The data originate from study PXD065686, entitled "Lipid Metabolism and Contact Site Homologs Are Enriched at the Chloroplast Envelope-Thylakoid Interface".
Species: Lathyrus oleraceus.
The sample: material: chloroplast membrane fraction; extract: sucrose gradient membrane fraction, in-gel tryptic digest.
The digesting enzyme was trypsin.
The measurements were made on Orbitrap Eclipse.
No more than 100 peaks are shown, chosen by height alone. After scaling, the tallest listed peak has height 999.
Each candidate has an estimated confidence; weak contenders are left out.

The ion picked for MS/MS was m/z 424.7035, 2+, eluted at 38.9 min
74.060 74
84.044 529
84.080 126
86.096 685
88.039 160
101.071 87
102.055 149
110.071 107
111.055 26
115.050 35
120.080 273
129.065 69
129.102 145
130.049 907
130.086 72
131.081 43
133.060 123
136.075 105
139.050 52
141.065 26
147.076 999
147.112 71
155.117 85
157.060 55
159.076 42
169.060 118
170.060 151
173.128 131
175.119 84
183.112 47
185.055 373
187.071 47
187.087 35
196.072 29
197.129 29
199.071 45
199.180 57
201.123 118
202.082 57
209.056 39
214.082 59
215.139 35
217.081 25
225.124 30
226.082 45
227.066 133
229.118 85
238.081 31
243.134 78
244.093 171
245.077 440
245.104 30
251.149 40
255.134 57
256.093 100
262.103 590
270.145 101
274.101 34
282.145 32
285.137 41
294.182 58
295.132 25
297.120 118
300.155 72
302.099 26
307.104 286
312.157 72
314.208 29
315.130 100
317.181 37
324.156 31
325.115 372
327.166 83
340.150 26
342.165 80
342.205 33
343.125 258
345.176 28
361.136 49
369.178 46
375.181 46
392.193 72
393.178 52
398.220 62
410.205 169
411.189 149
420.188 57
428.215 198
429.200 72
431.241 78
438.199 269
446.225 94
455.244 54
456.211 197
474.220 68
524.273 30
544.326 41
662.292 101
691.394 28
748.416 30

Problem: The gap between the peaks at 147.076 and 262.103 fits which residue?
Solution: The spacing of 115.027 matches aspartate (D), whose residue mass is 115.027.

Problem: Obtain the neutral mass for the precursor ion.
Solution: 847.392 Da, the result of (m/z minus 1.00728) times 2.

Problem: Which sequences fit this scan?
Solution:
1. EGSSLLDQ	confident, 99%

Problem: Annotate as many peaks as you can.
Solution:
imm. E-H2O	84.04
imm. L/I	86.10
imm. D	88.04
imm. Q	101.07
a1	102.06
y1-H2O	129.07
y1-NH3	130.05
y1	147.08
a2	159.08
b2-H2O	169.06
b2	187.07
y2-H2O	244.09
y2-NH3	245.08
b3-H2O	256.09
y2	262.10
b3	274.10
int SLL	314.21
b4-H2O	343.13
int GSSL	345.18
b4	361.14
y3	375.18
a5	446.23
b5-H2O	456.21
b5	474.22
Apparently also in the isolation window: TGFLHFK, 2+, precursor 425.23. Ions: y1 147.11, y2 294.18, y3 431.24, y4 544.33, y5 691.39, y6 748.42